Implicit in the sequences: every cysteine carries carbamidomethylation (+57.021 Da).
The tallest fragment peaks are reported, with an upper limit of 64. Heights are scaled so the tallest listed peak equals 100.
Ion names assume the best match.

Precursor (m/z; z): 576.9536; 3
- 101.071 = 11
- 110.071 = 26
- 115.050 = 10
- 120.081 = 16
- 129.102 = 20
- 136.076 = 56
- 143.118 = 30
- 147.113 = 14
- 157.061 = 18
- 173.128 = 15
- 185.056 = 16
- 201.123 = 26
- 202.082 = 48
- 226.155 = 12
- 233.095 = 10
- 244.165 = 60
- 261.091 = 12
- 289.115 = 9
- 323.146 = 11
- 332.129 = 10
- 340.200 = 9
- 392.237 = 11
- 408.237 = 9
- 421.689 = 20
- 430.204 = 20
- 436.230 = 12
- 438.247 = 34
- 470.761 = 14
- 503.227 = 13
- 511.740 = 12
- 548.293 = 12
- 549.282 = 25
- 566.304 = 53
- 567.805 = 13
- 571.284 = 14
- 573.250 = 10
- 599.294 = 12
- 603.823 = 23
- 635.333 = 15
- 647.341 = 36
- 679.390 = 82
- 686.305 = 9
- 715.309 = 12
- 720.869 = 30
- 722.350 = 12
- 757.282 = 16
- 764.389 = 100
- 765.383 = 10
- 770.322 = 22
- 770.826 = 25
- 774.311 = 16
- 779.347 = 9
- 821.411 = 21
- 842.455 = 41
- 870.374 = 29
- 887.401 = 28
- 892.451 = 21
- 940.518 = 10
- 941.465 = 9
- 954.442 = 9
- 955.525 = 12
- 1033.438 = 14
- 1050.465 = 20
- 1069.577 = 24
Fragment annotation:
- y(1), 147.11
- y(2), 244.17
- y(4), 438.25
- y(5), 566.30
- y(6), 679.39
- y(6)^2, 340.20
- y(7), 842.46
- y(9), 1069.58
- y(10)^2, 603.82
- y(11)^2, 647.34
- y(12)^2, 720.87
- y(13)^2, 764.39
- y(14)^2, 821.41
- b(2), 202.08
- b(3), 289.12
- b(7), 774.31
- b(8), 887.40
- b(9), 1050.47
- y(1)-18, 129.10
- y(2)-18, 226.16
- y(5)-17, 549.28
- b(2)-17, 185.06
- b(8)-17, 870.37
- b(9)-17, 1033.44
- p-17^3, 571.28
- int(QGH), 323.15
- int(LQGH), 436.23
- imm Q, 101.07
- imm H, 110.07
- imm F, 120.08
- imm Y, 136.08
Leading candidate: SNSFSHNLYLQGHPK
Confidence: 99%
Chemical formula: C77H113N23O23 | Monoisotopic mass: 1727.8380 Da | Mass error: +0.6 ppm | Intensity explained: 66% | Cleavages seen: 13 of 14 | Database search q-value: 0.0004 | Neutral mass: 1727.839 Da | Specificity: one end was not made by the enzyme | Order taken from the database: G12-H13

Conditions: Tandem mass spectra were obtained on Orbitrap Fusion ETD by means of HCD fragmentation. The sample consists of synthetic peptides.